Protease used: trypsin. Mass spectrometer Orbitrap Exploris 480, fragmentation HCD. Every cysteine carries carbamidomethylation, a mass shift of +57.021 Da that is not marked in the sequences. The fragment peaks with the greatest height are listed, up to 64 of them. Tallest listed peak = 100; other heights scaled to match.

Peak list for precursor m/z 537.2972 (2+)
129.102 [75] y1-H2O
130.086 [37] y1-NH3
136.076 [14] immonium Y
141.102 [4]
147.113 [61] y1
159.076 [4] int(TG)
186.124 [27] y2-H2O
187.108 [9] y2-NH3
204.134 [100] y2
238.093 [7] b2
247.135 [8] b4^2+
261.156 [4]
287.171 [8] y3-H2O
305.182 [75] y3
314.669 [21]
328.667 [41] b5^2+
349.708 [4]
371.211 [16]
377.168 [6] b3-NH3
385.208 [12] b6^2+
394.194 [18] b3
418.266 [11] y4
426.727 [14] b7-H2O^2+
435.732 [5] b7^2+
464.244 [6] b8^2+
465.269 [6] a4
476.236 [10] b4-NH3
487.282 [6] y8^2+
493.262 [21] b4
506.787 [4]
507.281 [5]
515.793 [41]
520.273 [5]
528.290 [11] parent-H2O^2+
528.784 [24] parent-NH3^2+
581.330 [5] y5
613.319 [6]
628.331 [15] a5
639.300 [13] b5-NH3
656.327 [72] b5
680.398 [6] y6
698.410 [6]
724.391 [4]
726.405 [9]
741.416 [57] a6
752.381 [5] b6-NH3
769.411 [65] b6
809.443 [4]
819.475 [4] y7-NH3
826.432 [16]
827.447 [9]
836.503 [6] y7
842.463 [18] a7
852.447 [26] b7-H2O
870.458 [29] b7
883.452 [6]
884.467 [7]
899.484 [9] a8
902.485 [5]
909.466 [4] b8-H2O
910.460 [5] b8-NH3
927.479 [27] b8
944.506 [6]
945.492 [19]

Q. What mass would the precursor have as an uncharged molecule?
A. Neutral mass: 1072.580 Da; formula: (m/z − 1.00728) × 2.

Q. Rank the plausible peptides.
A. (+43.01)-GHRVYITGK (confidence 0.90)